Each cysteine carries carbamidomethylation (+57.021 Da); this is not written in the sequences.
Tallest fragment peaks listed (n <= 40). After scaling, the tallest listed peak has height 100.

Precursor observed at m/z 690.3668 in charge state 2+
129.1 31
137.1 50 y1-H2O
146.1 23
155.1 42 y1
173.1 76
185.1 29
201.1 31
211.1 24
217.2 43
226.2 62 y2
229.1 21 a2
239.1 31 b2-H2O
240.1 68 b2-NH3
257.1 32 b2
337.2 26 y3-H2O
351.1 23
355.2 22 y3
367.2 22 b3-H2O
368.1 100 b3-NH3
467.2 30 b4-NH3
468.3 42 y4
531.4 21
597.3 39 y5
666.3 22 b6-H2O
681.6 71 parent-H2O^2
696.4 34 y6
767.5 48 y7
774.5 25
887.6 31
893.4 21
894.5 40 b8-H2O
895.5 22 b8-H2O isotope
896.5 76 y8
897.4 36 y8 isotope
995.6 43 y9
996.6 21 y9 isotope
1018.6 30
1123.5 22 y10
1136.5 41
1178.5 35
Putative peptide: QQQVEAVELEAK[Label:13C(6)15N(2)] (prob. 99%)
Formula: C52[13C]6H98N14[15N]2O22 | Share of listed intensity explained: 68% | Cleavages seen: 10 of 11 | Species: Homo sapiens | Observed mass: 1378.719 Da

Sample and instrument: Sampled organism(s): Homo sapiens. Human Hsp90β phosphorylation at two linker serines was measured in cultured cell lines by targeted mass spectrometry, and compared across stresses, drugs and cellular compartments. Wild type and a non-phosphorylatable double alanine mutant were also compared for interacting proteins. Note that the instrument was Orbitrap Fusion. Expect fragment mass errors of up to 0.5 m/z.